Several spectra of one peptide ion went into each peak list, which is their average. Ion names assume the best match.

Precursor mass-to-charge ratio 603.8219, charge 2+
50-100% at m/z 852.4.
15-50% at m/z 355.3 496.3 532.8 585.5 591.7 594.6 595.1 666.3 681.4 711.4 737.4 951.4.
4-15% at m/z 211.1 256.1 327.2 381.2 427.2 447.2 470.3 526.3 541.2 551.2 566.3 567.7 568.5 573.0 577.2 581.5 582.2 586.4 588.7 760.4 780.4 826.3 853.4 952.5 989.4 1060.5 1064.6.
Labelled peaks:
m/z 381.2: y3
m/z 496.3: y4
m/z 666.3: y6
m/z 737.4: y7
m/z 852.4: y8
m/z 427.2: y8^2
m/z 951.4: y9
m/z 1064.6: y10
m/z 532.8: y10^2
m/z 568.5: y11^2
m/z 256.1: b3
m/z 355.3: b4
m/z 470.3: b5
m/z 541.2: b6
m/z 711.4: b8
m/z 826.3: b9
m/z 989.4: b10
m/z 1060.5: b11
m/z 577.2: y5-H2O
m/z 327.2: a4
m/z 594.6: p-H2O^2
m/z 853.4: y8 13C
m/z 952.5: y9 13C
Proposed peptide: AALVDAAVDYAK
Reliability: near certain, 99%
Could also be: none close
Formula: C54H87N13O18; Theoretical neutral mass: 1205.6292 Da; Bonds covered: 10 of 11; Organism: Schizosaccharomyces pombe; Stretches of unproven order: A7-V8

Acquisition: Organism(s): Schizosaccharomyces pombe. Fragmentation type: CID. Fragment m/z values are accurate only to about 0.5.